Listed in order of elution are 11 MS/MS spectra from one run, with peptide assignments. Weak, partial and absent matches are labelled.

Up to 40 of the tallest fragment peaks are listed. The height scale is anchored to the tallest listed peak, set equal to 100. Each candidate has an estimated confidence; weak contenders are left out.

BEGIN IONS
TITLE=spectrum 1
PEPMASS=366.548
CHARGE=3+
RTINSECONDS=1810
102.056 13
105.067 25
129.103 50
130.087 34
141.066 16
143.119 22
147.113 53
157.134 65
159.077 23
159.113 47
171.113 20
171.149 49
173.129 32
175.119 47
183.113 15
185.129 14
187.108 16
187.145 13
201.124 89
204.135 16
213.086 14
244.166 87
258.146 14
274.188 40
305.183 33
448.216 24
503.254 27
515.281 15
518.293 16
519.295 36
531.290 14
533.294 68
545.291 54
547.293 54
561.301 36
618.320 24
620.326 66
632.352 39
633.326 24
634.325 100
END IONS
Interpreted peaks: 201.124 -> y2-NH3; 147.113 -> y1; 129.103 -> y1-H2O; 130.087 -> y1-NH3
Call: LPPLHHSPAK at M+1 0.40 or LSGPIPESIGK 0.30
The evidence is split between these peptides.

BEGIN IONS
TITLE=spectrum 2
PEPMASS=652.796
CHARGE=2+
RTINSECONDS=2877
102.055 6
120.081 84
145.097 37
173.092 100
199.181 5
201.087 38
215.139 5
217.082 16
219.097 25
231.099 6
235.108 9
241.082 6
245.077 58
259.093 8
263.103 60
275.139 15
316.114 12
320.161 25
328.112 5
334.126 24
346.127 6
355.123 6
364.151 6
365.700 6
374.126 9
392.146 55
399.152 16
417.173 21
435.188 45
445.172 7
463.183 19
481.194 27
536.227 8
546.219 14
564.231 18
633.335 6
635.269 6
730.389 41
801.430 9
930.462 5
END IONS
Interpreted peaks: 245.077 -> b2; 730.389 -> y6; 217.082 -> a2; 374.126 -> b3; 801.430 -> y7; 346.127 -> a3; 365.700 -> y6++; 633.335 -> y5; 102.055 -> Imm-E; 930.462 -> y8
Call: DEEEAPPPTYR at M+1 0.99
Modified residues: none; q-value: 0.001; From protein: E3 ubiquitin-protein ligase HERC2 (HERC2, A0A8V0XEM6)

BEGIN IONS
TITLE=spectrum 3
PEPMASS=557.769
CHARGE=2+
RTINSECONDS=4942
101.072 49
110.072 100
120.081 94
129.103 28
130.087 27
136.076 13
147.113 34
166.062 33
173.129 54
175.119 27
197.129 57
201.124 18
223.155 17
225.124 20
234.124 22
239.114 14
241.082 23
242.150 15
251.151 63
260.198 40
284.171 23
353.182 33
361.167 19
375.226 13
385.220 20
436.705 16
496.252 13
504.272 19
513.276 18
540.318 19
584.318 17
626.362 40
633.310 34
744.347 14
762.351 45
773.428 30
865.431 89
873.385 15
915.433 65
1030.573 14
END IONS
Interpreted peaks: 101.072 -> a1; 762.351 -> y6; 260.198 -> y2; 633.310 -> y5; 147.113 -> y1; 353.182 -> b3; 129.103 -> y1-H2O; 130.087 -> y1-NH3; 225.124 -> b2-NH3; 504.272 -> y4; 873.385 -> y7; 242.150 -> b2; 744.347 -> y6-H2O; 375.226 -> y3
Call: QLQ(-nh3)EEEDLK 0.85 or Q(-nh3)LQEEEDLK 0.05
These differ only in where the modification sits.
Modified residues: ammonia loss on Q3; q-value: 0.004; From protein: Coiled-coil domain-containing protein 50 (CCDC50, Q5ZM86)

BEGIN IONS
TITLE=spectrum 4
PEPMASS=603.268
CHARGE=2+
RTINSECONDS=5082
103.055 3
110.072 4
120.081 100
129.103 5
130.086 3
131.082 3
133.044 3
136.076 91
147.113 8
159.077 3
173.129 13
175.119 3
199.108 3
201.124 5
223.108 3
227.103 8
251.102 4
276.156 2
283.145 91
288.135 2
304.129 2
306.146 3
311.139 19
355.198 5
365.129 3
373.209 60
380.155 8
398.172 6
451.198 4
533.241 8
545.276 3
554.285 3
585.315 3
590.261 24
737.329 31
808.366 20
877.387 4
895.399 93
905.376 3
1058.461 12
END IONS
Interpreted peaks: 120.081 -> Imm-F; 895.399 -> y8; 283.145 -> a2; 136.076 -> Imm-Y; 373.209 -> y3; 737.329 -> y6; 590.261 -> y5; 808.366 -> y7; 311.139 -> b2; 1058.461 -> y9; 533.241 -> y4; 147.113 -> y1; 227.103 -> int PE; 398.172 -> b3; 129.103 -> y1-H2O; 355.198 -> y3-H2O; 877.387 -> y8-H2O; 451.198 -> b4-H2O; 251.102 -> int YS; 306.146 -> int SAF; 130.086 -> y1-NH3; 131.082 -> int SA-CO; 365.129 -> int FGC(cam); 199.108 -> int PE-CO; 223.108 -> int YS-CO; 159.077 -> int SA; 133.044 -> Imm-C(cam); 276.156 -> y2; 288.135 -> int SAF-H2O
Call: FYSAFGC(cam)PEK 0.99
Modified residues: carbamidomethylation on C7; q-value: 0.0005; From protein: TNF receptor-associated factor (TRAF6, A0A090I469); Specificity: one end was not made by the enzyme

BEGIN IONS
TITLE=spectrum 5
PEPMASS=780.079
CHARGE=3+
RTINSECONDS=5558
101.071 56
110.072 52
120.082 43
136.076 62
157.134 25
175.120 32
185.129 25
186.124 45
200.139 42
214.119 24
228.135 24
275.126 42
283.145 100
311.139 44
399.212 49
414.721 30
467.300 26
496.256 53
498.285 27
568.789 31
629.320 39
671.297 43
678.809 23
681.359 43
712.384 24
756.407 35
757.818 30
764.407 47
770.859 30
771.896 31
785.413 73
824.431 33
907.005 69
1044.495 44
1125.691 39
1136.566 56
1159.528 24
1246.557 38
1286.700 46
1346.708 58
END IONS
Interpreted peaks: 283.145 -> a2; 907.005 -> y16++; 136.076 -> Imm-Y; 1346.708 -> y12; 1136.566 -> y10; 101.071 -> Imm-Q; 110.072 -> Imm-H; 311.139 -> b2; 120.082 -> Imm-F; 824.431 -> y7; 568.789 -> y10++; 467.300 -> int PIAK(cam)
Call: FYTNPIAK(cam)PIPQSPENTVHK 0.35

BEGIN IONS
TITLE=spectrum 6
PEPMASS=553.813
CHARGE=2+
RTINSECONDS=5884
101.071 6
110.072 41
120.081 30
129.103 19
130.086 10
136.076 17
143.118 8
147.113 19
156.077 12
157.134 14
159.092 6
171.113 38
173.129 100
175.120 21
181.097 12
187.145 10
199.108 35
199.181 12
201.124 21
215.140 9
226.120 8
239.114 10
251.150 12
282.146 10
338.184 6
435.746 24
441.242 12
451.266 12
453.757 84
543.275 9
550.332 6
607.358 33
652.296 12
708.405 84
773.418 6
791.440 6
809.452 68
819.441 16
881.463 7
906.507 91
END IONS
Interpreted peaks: 173.129 -> a2; 906.507 -> y8; 453.757 -> y8++; 708.405 -> y6; 809.452 -> y7; 171.113 -> int PT-CO; 199.108 -> int PT; 607.358 -> y5; 175.120 -> y1; 201.124 -> b2; 136.076 -> Imm-Y; 181.097 -> int PT-H2O; 451.266 -> y3; 791.440 -> y7-H2O; 550.332 -> y4; 338.184 -> y2
Call: SLPTTGVLYR 0.99
Modified residues: none; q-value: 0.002; From protein: Endoplasmic reticulum lectin (ERLEC1, A0A8V0YZ57); Specificity: one end was not made by the enzyme

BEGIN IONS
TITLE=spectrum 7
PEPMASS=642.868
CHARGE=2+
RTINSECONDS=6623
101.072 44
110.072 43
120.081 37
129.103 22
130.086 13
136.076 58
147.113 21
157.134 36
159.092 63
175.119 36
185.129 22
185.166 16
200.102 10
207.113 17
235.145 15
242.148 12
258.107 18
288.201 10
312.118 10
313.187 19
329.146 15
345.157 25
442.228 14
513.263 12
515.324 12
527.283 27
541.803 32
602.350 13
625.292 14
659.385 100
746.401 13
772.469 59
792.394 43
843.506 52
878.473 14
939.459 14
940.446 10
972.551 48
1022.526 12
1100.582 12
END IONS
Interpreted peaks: 659.385 -> y7; 772.469 -> y8; 843.506 -> y9; 972.551 -> y10; 101.072 -> Imm-Q; 175.119 -> y1; 157.134 -> a2; 541.803 -> y11-H2O++; 185.129 -> b2; 313.187 -> b3; 258.107 -> int QE; 329.146 -> int QEA; 442.228 -> b4; 242.148 -> int LQ; 513.263 -> b5; 515.324 -> y5; 288.201 -> y2
Call: ALQEALGSAGVLR 0.99
Modified residues: none; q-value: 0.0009; From protein: DNA polymerase gamma 2, accessory subunit (POLG2, A0A8V1AE98); Specificity: one end was not made by the enzyme

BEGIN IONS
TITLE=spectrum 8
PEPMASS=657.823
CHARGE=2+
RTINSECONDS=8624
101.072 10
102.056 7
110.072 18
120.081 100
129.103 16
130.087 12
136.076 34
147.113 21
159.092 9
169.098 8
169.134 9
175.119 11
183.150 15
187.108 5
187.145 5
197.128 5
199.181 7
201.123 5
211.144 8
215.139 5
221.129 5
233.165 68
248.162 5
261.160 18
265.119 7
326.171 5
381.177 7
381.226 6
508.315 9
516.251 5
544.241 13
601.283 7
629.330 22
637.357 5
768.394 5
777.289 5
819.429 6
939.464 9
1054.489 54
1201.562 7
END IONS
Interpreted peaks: 120.081 -> Imm-F; 233.165 -> a2; 1054.489 -> y9; 147.113 -> y1; 261.160 -> b2; 129.103 -> y1-H2O; 130.087 -> y1-NH3; 939.464 -> y8; 508.315 -> y4; 1201.562 -> y10; 102.056 -> Imm-E; 601.283 -> y10++; 637.357 -> y5; 768.394 -> y6
Call: LFN(deam)GNMETFIK 0.99
Modified residues: deamidation on N3; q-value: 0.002

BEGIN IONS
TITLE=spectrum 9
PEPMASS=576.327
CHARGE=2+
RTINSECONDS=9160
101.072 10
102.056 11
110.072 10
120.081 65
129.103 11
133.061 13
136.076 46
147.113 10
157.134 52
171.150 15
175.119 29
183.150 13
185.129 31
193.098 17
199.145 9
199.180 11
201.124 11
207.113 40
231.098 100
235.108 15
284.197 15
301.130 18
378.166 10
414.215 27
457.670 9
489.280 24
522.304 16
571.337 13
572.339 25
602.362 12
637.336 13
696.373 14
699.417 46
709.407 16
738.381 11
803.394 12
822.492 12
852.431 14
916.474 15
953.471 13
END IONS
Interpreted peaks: 231.098 -> y2; 136.076 -> Imm-Y; 414.215 -> b3; 301.130 -> b2; 709.407 -> b6; 822.492 -> b7; 110.072 -> Imm-H
Call: YHLPVVIVPD 0.99
Modified residues: none; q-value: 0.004; Specificity: one end was not made by the enzyme

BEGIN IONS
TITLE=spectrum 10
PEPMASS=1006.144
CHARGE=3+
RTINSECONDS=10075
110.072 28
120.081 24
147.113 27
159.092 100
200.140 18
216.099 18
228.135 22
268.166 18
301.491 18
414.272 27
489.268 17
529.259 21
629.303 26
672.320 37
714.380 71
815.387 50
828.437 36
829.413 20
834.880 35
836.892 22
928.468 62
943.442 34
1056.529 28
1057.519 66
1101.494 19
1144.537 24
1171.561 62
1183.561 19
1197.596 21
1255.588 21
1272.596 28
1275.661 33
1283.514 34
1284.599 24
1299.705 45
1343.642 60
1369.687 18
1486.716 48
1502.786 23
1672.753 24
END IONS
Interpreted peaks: 159.092 -> Imm-W; 714.380 -> y6; 1057.519 -> b8; 1171.561 -> y10; 928.468 -> b7; 1343.642 -> b11; 815.387 -> b6; 1486.716 -> y13; 672.320 -> b11++; 828.437 -> y7; 943.442 -> y8; 1272.596 -> b10; 110.072 -> Imm-H; 1056.529 -> y9; 147.113 -> y1; 629.303 -> b5; 1672.753 -> y14; 1144.537 -> b9; 836.892 -> y14++; 1255.588 -> b10-NH3; 529.259 -> b8++; 216.099 -> int SQ; 489.268 -> y4
Call: HYLSQWIESQAWDSIDLDNPQENVK at M+1 0.99
Modified residues: none; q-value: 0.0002

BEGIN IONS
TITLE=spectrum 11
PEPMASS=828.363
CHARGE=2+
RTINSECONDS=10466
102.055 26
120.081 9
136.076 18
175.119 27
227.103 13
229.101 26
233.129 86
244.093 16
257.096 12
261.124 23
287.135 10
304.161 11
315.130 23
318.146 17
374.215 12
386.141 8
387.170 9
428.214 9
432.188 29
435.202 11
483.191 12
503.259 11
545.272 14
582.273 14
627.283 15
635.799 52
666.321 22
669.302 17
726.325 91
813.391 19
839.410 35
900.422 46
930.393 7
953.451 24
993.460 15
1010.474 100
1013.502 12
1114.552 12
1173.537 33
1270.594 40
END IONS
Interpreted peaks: 1010.474 -> y9; 726.325 -> y6; 233.129 -> int PY-CO; 635.799 -> y11++; 1270.594 -> y11; 839.410 -> y7; 1173.537 -> y10; 432.188 -> int PYGN; 175.119 -> y1; 229.101 -> a2; 102.055 -> Imm-E; 953.451 -> y8; 261.124 -> int PY; 136.076 -> Imm-Y; 318.146 -> int PYG; 669.302 -> y5; 627.283 -> y11-NH3++; 582.273 -> y4; 545.272 -> int PYGNL; 227.103 -> int EP; 257.096 -> b2; 483.191 -> b4; 435.202 -> y3; 304.161 -> y2; 287.135 -> y2-NH3; 120.081 -> Imm-F; 386.141 -> b3
Call: C(pyrocam)LEPYGNLGSFMER 0.75

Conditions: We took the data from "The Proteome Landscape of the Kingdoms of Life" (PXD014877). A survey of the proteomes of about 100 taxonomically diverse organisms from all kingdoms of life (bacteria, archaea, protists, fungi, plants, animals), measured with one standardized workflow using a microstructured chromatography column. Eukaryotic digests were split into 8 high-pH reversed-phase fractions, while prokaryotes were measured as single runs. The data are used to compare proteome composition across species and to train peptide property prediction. Enzyme used for proteolysis: trypsin. Recorded with HCD fragmentation (instrument: Q Exactive).